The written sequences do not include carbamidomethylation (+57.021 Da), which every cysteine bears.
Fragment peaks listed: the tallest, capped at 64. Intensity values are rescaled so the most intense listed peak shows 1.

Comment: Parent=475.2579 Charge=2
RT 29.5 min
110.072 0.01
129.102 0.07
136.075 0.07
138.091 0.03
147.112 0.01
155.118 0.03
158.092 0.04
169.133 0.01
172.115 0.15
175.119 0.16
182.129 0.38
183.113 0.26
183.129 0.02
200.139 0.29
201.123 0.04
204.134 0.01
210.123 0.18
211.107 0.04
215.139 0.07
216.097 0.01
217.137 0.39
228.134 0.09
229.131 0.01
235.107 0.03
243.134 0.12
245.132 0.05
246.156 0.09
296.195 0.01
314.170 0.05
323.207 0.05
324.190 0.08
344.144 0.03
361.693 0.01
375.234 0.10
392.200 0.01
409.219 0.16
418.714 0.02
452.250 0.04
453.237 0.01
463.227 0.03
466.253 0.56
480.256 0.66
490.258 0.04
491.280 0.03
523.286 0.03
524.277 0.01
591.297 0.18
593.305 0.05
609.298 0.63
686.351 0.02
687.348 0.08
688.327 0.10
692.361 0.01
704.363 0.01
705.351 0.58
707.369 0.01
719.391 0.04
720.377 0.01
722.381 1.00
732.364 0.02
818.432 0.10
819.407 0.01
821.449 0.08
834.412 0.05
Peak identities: 175.119 is y1; 246.156 is y2; 409.219 is y3; 480.256 is y4; 609.298 is y5; 722.381 is y6; 361.693 is y6++; 821.449 is y7; 228.134 is b2; 704.363 is b6; 158.092 is y1-NH3; 229.131 is y2-NH3; 463.227 is y4-NH3; 705.351 is y6-NH3; 210.123 is b2-H2O; 211.107 is b2-NH3; 323.207 is b3-H2O; 324.190 is b3-NH3; 452.250 is b4-H2O; 453.237 is b4-NH3; 523.286 is b5-H2O; 686.351 is b6-H2O; 200.139 is a2; 466.253 is parent-H2O++; 215.139 is int. LE-CO; 235.107 is int. AY; 243.134 is int. LE; 314.170 is int. LEA; 136.075 is imm(Y)
Likeliest peptide: QVLEAYAR, probability 99%
Modified residues: none; Monoisotopic mass: 948.5029 Da; Bonds covered: 7 of 7; From protein: Ubiquitin carboxyl-terminal hydrolase 38 (USP38, Q8NB14); Residues: 63-70; Taxon: Homo sapiens

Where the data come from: Sample species: Homo sapiens. Acquired with HCD fragmentation.